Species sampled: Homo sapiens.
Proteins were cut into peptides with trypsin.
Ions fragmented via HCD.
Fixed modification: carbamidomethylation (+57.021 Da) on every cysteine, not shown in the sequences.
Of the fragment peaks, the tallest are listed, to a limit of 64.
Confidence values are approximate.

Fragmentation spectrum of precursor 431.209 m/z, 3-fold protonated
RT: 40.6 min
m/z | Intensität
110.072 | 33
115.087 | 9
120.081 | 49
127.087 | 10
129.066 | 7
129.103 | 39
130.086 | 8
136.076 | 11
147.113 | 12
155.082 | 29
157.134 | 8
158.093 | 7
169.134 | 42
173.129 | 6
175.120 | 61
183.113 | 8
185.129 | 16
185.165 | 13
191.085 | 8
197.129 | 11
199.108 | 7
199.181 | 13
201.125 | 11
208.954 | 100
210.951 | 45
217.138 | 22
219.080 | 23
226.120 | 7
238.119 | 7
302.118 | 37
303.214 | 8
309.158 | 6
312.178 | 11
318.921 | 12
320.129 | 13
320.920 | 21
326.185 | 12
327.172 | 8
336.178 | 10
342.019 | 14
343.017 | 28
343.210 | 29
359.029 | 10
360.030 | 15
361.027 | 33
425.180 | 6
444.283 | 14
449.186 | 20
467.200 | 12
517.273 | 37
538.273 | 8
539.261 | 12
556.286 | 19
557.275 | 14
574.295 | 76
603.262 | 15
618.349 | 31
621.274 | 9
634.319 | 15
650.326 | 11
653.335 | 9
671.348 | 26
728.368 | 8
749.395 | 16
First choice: M[+15.9949]ATFPGPGSSPAR 99%
Modifications: oxidation on M1
Calculated monoisotopic mass: 1290.6027 Da
Intensity explained: 43%
Bond coverage: 9 of 12
Protein match: Interleukin-1 receptor-associated kinase-like 2 (IRAK2, O43187)
Organism: Homo sapiens
Order taken from the database: M1-A2, P11-A12
Annotation: 574.295 (y_6), 175.120 (y_1), 120.081 (imm. F), 302.118 (b_3-H2O), 517.273 (y_5), 155.082 (b_2-CH4SO), 343.210 (y_3), 671.348 (y_7), 219.080 (b_2), 449.186 (b_4-H2O), 556.286 (y_6-H2O), 603.262 (b_6-H2O), 557.275 (y_6-NH3), 320.129 (b_3), 326.185 (y_3-NH3), 467.200 (b_4), 336.178 (y_7^2+), 621.274 (b_6), 653.335 (y_7-H2O), 728.368 (y_8), 191.085 (a_2), 327.172 (y_7-H2O^2+), 158.093 (y_1-NH3), 309.158 (internal PGPG)